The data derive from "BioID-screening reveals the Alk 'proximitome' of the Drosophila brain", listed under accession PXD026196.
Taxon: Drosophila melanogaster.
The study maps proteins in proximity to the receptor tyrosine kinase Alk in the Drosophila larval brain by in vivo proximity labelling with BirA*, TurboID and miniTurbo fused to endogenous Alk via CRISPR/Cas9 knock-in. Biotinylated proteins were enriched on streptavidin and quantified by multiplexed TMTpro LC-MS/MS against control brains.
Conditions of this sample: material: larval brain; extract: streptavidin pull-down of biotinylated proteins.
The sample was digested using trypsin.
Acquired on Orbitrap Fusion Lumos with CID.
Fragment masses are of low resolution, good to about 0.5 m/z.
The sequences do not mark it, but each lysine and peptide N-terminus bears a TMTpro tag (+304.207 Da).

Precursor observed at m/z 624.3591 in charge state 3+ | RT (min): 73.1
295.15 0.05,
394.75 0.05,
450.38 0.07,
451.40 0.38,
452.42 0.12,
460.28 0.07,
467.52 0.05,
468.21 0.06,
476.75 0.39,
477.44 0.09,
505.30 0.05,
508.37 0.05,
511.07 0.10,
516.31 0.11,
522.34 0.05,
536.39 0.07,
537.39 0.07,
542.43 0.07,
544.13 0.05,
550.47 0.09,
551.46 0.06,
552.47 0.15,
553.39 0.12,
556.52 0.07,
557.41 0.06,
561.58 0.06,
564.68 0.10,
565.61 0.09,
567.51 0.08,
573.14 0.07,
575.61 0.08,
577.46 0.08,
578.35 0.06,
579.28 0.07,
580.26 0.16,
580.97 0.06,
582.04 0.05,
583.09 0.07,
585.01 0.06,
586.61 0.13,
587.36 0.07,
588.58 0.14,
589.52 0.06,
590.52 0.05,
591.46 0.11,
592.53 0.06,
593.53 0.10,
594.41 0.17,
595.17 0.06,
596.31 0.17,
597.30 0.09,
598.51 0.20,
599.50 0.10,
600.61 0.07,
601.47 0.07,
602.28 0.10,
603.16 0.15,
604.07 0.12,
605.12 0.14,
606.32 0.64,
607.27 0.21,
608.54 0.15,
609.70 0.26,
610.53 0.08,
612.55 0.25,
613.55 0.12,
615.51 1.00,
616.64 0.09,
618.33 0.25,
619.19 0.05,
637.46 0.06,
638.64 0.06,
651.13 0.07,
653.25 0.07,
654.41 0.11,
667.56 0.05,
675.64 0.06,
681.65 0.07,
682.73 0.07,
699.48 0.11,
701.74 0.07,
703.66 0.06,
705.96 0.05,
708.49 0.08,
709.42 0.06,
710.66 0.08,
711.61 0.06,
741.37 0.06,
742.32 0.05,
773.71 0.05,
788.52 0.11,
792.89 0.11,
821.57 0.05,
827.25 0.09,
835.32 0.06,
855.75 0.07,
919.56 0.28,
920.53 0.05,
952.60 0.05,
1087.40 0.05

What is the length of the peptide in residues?
Its length is 11 residues.

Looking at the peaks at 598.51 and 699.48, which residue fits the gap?
The spacing comes out at 100.97. That corresponds to threonine (T), residue mass 101.05.

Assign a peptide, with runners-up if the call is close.
EQLLMPGVTM[Oxidation]K (0.99)

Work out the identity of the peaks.
y1 at 451.40, y1 13C at 452.42, y6++ at 476.75, y2 at 598.51, y2 13C at 599.50, y3 at 699.48, b4 at 788.52, b5 at 919.56, b5 13C at 920.53, y6 at 952.60

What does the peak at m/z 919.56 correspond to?
The peak at m/z 919.56 belongs to b5, i.e. the first 5 residues (EQLLM), charge 1+.

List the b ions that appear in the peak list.
b4 and b5.

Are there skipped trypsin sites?
None present.

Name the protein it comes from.
Larval serum protein 1 beta chain (Lsp1beta, P11996), residues 509 to 519.